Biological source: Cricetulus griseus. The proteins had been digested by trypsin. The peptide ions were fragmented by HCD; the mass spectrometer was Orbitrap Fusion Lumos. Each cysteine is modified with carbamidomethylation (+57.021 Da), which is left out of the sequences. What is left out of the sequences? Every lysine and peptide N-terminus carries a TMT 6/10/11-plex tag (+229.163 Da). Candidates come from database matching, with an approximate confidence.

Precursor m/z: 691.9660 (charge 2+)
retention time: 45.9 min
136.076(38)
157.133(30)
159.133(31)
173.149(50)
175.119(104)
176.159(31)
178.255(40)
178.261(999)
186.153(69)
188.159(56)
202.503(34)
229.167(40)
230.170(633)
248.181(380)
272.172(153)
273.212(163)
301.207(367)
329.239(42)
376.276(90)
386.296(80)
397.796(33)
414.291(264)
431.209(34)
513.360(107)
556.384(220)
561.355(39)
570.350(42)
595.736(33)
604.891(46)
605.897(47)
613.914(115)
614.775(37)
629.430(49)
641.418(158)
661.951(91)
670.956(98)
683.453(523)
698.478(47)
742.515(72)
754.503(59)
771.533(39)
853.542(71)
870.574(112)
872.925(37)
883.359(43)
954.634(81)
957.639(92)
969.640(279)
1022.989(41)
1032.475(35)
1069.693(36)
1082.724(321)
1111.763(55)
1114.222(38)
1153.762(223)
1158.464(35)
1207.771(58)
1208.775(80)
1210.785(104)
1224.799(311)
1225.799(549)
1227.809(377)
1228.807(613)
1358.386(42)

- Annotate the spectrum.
  175.119 y1 +R | 272.172 y2 +P | 629.430 y3 +K | 742.515 y4 +L | 870.574 y5 +Q | 969.640 y6 +V | 1082.724 y7 +I | 301.207 b1 +A | 414.291 b2 +I | 513.360 b3 +V | 641.418 b4 +Q | 754.503 b5 +L | 1111.763 b6 +K | 556.384 b6++ | 853.542 y5-NH3 | 273.212 a1 | 386.296 a2 | 683.453 precursor-NH3++ | 698.478 internal VQLK | 230.170 whole tag

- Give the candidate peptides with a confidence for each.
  {"AIVQLKPR": "99%"}

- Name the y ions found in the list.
  y1, y2, y3, y4, y5, y6 and y7.

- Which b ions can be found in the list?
  b1, b2, b3, b4, b5 and b6.